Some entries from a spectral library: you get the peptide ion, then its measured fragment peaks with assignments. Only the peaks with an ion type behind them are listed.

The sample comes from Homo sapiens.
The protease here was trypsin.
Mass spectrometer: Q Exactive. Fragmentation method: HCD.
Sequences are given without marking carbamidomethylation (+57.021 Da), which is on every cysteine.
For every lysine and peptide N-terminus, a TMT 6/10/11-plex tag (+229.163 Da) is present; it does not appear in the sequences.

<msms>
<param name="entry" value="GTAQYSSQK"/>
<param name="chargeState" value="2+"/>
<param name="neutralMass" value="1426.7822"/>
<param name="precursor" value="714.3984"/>
<productMz>230.170 259.196 287.192 360.244 376.275 388.239 431.280 459.276 504.334 559.342 587.335 591.365 678.397 705.891 750.397 837.428 841.463 969.518 1040.562 1052.520</productMz>
<h>9999 401 794 1082 3626 961 608 2508 2001 743 4280 2582 2267 766 1782 830 2216 2167 726 688</h>
<ion>"whole tag" "a1" "b1" "a2" "y1" "b2" "a3" "b3" "y2" "a4" "b4" "y3" "y4" "prec-NH3++" "b5" "b6" "y5" "y6" "y7" "b8"</ion>
</msms>
Match probability: 99%

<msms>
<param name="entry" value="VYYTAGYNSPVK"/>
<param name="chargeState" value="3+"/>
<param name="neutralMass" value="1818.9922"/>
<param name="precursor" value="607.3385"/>
<productMz>136.076 157.097 167.081 169.134 173.092 174.087 185.092 193.097 197.128 202.082 221.092 230.114 230.170 278.114 286.702 301.244 321.213 329.239 376.276 464.307 475.344 492.302 572.397 627.371 655.366 659.429 728.417 738.402 756.409 773.473 799.450 809.439 827.451 866.465 884.471 1019.542 1047.535 1161.583</productMz>
<h>7909 368 190 1496 173 192 216 1970 366 889 397 182 6313 590 2119 1673 171 4262 9999 591 5151 4357 8539 1027 3423 2304 539 2387 3691 780 555 729 2553 186 6464 799 560 189</h>
<ion>"immonium Y" "internal-SP-CO" "internal-SP-H2O" "internal-PV-CO" "internal-TA" "internal-NS-CO" "internal-SP" "internal-GY-CO" "internal-PV" "internal-NS" "internal-GY" "internal-TAG" "whole tag" "internal-YN" "y3++" "a1" "y4-H2O++" "b1" "y1" "a2" "y2" "b2" "y3" "a3" "b3" "y4" "a4" "b4-H2O" "b4" "y5" "a5" "b5-H2O" "b5" "b6-H2O" "b6" "a7" "b7" "b8"</ion>
</msms>
Match probability: 99%